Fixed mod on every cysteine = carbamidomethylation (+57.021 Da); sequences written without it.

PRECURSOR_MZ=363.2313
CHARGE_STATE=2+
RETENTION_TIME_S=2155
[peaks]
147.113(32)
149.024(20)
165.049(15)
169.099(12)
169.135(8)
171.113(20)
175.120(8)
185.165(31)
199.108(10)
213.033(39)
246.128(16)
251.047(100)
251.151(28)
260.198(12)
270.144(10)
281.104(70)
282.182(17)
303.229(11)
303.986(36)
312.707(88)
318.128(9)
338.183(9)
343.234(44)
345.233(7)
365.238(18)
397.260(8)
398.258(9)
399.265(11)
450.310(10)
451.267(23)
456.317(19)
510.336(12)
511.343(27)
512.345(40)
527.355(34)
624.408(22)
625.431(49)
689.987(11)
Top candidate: TPALPVK - confident
Mods: none; Formula: C34H60N8O9; Precursor error: -0.4 ppm; Intensity explained: 31%; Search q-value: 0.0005; Taxon: Danio rerio; Measured neutral mass: 724.448 Da; Order not shown by the fragments: P5-V6
Fragment assignments: 147.11 -> y1 | 171.11 -> a2 | 199.11 -> b2 | 270.14 -> b3 | 282.18 -> internal-PAL | 312.71 -> y6^2+ | 343.23 -> y3 | 456.32 -> y4 | 527.36 -> y5 | 624.41 -> y6

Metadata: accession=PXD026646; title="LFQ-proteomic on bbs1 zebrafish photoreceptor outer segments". Sample organism: Danio rerio. Outer segments isolated from dissected retinae, sucrose gradient enrichment, iST kit digestion (trypsin), iRT spike-in; nanoLC C18 (M-Class) on Q Exactive HF-X, DDA top20 HCD, label-free quantification. Experimental condition: material: photoreceptor outer segments (retina); genotype: bbs1 knockout; time: adult, 5 months; extract: sucrose gradient enriched outer segments. The peptides come from proteins digested with trypsin. Acquired with HCD fragmentation.